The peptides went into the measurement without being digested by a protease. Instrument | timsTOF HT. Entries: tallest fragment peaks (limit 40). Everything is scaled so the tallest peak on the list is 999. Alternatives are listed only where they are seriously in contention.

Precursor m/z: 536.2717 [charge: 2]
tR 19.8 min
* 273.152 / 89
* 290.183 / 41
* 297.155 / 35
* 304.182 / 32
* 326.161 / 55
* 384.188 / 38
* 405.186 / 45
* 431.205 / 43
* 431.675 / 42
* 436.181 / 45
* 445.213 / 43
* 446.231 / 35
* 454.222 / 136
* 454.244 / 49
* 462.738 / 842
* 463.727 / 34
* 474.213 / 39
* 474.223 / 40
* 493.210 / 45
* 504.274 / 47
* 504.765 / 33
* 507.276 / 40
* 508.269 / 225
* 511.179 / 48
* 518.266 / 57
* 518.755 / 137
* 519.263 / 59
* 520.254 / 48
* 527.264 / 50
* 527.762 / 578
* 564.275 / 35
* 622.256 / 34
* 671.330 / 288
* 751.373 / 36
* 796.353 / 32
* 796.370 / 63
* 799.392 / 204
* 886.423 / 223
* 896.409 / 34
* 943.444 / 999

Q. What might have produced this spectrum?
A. KGSQYWRF
P(correct): 0.99
Lower-ranked matches: n/a

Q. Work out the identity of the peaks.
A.
* 273.152 = b3
* 384.188 = b4-NH3
* 436.181 = internal-GSQY
* 508.269 = y3
* 527.264 = precursor-H2O++
* 527.762 = precursor-NH3++
* 564.275 = b5
* 671.330 = y4
* 799.392 = y5
* 886.423 = y6
* 943.444 = y7